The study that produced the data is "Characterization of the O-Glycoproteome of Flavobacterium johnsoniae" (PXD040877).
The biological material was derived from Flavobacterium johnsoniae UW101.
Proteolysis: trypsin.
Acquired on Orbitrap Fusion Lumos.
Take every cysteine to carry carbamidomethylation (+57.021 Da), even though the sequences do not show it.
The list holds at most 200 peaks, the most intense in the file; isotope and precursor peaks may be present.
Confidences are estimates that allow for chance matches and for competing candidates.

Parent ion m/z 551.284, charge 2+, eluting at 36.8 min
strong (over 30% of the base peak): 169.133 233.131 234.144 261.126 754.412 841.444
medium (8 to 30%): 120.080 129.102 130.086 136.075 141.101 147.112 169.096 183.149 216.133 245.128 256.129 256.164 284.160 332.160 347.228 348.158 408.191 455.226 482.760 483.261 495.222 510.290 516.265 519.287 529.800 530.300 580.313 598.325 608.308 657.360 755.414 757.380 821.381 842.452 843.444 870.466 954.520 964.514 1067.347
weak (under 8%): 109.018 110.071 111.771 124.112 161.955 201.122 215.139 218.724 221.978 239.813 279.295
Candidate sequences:
1. M[+15.9949]ISPFYLSK (confident)
Molecular formula: C52H80N10O14S | Theoretical neutral mass: 1100.5576 Da | Matched intensity: 65% | Bond coverage: 8 of 8 | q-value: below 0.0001 | Source protein: Glutathione hydrolase proenzyme (Fjoh_4506, A5FBB1) | Position in protein: 284-292 | Protein's organism: Flavobacterium johnsoniae | Stretches of unproven order: none
Annotation:
ion	m/z
immonium F	120.080
y1-H2O	129.102
y1-NH3	130.086
immonium Y	136.075
y1	147.112
int(IS)	201.122
y2-H2O	216.133
a2	233.131
y2	234.144
int(PF)	245.128
b2	261.126
b3-CH4SO	284.160
int(SPF)	332.160
y3	347.228
b3	348.158
int(PFY)	408.191
int(SPFY)	495.222
y4	510.290
precursor-CH4SO(2+)	519.287
int(PFYLS)	608.308
y5	657.360
y6	754.412
y6+i	755.414
y7	841.444
y7+i	842.452
y8	954.520